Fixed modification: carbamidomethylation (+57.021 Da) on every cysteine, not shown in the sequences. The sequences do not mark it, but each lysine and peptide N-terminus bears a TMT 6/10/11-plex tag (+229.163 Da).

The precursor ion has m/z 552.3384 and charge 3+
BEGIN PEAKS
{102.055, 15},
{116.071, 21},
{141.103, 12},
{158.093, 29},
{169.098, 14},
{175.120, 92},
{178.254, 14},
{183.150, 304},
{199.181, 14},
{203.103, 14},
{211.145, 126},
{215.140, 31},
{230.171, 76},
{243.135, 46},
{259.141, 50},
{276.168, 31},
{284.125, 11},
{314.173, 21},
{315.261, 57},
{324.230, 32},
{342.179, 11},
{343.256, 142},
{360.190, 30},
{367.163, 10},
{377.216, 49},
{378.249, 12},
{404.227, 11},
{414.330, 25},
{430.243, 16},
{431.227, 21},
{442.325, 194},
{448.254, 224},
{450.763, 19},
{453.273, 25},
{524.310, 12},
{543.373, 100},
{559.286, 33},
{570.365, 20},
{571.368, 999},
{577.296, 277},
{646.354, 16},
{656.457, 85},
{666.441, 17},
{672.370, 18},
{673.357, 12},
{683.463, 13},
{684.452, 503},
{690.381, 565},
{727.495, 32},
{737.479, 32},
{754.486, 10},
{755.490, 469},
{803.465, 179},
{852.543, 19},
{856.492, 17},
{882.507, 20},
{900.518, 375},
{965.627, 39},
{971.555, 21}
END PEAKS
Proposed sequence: LVEIAPILEATTR
Match probability: 99%
Modified residues: only the fixed ones | Monoisotopic mass: 1653.9868 Da | Precursor error: +4.0 ppm | Intensity explained: 97% | Residues whose order the peaks leave open: none
What each peak is: 102.055: E immonium | 141.103: internal AP-CO | 158.093: y1-NH3 | 169.098: internal AP | 175.120: y1 | 183.150: internal PI-CO | 203.103: internal TT | 211.145: internal PI | 215.140: internal EI-CO | 230.171: whole tag | 243.135: internal EI | 259.141: y2-NH3 | 276.168: y2 | 314.173: internal EIA | 315.261: a1 | 324.230: internal PIL | 343.256: b1 | 360.190: y3-NH3 | 377.216: y3 | 414.330: a2 | 430.243: y4-H2O | 431.227: y4-NH3 | 442.325: b2 | 448.254: y4 | 450.763: y8++ | 453.273: internal PILE | 524.310: internal PILEA | 543.373: a3 | 559.286: y5-H2O | 571.368: b3 | 577.296: y5 | 656.457: a4 | 666.441: b4-H2O | 672.370: y6-H2O | 673.357: y6-NH3 | 684.452: b4 | 690.381: y6 | 727.495: a5 | 737.479: b5-H2O | 755.490: b5 | 803.465: y7 | 852.543: b6 | 882.507: y8-H2O | 900.518: y8 | 965.627: b7 | 971.555: y9

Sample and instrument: The origin of the sample is Desulfitobacterium hafniense DCB-2. The digesting enzyme was trypsin. Spectra were recorded on Orbitrap Fusion Lumos using HCD fragmentation.